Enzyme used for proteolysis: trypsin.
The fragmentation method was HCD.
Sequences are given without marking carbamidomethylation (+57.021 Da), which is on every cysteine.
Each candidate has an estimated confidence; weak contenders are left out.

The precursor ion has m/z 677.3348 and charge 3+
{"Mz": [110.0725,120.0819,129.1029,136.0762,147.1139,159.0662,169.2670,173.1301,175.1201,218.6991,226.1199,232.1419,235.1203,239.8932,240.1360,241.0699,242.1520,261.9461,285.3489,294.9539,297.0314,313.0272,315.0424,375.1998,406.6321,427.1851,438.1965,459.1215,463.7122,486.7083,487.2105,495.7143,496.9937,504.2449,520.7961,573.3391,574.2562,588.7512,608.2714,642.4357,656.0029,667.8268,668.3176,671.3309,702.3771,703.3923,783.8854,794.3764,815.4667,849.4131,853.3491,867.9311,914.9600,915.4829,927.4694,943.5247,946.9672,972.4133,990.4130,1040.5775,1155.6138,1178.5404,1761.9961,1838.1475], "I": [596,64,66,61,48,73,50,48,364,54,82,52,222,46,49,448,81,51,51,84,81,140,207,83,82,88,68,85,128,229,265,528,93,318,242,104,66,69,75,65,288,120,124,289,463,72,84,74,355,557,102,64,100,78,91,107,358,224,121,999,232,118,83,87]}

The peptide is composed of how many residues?
The peptide is 17 residues long.

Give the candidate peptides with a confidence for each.
HPEVM(+15.99)HQDPQLEEVIGR - 99%

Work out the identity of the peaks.
110.0725 [immonium H] | 175.1201 [y1] | 226.1199 [int(PQ)] | 232.1419 [y2] | 235.1203 [b2] | 242.1520 [int(QL)] | 438.1965 [b7++] | 486.7083 [b8-H2O++] | 487.2105 [b8-H2O++ isotope] | 495.7143 [b8++] | 520.7961 [y9++] | 573.3391 [y5] | 608.2714 [b10++] | 656.0029 [precursor-CH4SO+++] | 671.3309 [precursor-H2O+++] | 702.3771 [y6] | 815.4667 [y7] | 943.5247 [y8] | 946.9672 [y16++] | 972.4133 [b8-H2O] | 990.4130 [b8] | 1040.5775 [y9] | 1155.6138 [y10]

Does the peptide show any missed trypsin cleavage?
No missed sites.

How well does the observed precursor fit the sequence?
Calculated m/z 677.3302 implies an error of +6.8 ppm.

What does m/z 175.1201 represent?
The annotation at m/z 175.1201 is y1, which stands for the last residue (R), charge 1+.